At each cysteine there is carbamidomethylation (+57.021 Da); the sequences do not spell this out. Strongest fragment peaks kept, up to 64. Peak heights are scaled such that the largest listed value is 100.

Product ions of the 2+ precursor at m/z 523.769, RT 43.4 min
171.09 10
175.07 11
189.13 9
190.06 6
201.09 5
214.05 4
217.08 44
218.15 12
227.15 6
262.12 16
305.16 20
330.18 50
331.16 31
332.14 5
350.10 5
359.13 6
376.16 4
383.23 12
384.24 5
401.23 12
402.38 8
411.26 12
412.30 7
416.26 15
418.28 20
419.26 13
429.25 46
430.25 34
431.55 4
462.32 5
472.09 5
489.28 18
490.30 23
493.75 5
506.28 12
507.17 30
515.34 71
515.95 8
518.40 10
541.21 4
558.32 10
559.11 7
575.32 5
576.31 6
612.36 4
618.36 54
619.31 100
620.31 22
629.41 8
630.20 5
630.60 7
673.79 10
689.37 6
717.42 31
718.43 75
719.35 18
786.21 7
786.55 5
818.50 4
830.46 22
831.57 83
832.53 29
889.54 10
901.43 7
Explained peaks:
mz,ion
618.36,y6
330.18,b3
429.25,b4
217.08,b2
717.42,y7
830.46,y8
418.28,y4
489.28,y5
262.12,y2
411.26,b4-H2O
401.23,a4 or y4-NH3
558.32,b5
189.13,a2
629.41,b6
Suggested sequence: TDLVEAGVDK
ID confidence: very high, 99%
Mods: none | Theoretical neutral mass: 1045.5292 Da | Share of listed intensity explained: 30% | Source protein: Major facilitator superfamily (MFS) profile domain-containing protein (AB1Y20_020884, A0AB34JYI1) | Location: 47-56 | Organism: Prymnesium parvum | Neutral mass: 1045.523 Da | Order not shown by the fragments: T1-D2, G7-V8, D9-K10

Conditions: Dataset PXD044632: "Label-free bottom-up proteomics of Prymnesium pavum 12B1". Biological source: Prymnesium parvum. Sample conditions: strain: 12B1; material: lyophilized cell pellet; extract: tryptic peptides (urea/SDS lysate). The peptides come from proteins digested with trypsin. Spectra from Orbitrap Fusion, fragmentation method CID. Low-resolution MS/MS; allow 0.5 m/z on fragment masses.